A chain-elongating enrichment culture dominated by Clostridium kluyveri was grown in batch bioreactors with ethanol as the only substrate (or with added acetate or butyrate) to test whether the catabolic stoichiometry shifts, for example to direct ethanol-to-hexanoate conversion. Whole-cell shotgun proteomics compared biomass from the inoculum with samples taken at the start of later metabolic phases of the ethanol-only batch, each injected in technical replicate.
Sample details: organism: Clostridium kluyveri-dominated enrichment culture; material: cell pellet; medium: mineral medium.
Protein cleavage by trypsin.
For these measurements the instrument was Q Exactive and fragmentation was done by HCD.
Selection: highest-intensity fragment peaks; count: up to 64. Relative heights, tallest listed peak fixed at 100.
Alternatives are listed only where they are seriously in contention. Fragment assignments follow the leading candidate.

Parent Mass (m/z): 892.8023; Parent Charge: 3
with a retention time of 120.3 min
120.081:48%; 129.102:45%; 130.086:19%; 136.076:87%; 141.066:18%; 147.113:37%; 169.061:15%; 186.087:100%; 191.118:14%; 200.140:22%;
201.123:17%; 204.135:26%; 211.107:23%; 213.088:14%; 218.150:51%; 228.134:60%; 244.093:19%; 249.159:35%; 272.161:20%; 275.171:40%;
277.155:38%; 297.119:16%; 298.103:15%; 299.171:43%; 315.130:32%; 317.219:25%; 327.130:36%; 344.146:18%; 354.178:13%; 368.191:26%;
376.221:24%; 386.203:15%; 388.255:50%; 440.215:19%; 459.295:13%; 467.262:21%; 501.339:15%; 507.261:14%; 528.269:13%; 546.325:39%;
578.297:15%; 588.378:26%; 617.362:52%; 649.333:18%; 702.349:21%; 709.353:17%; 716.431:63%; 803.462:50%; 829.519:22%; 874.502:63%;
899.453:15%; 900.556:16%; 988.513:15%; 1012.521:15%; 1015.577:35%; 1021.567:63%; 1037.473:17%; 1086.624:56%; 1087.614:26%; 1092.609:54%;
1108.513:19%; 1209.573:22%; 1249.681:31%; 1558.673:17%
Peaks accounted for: 129.102 y1-H2O, 130.086 y1-NH3, 136.076 Imm-Y, 147.113 y1, 204.135 y2, 249.159 a2, 272.161 SAL internal, 275.171 y3, 277.155 b2, 327.130 PDN internal, 376.221 b3, 388.255 y4, 440.215 PDNL internal, 459.295 y5, 546.325 y6, 617.362 y7, 702.349 b7-NH3, 716.431 y8, 829.519 y9, 900.556 y10, 988.513 b10, 1015.577 y11, 1086.624 y12, 1249.681 y13
Assignment: LYVANASPATPDNLYADALVASALAGK 99%
PTMs: none
Explained intensity: 43%
Backbone bonds with an ion: 16 of 26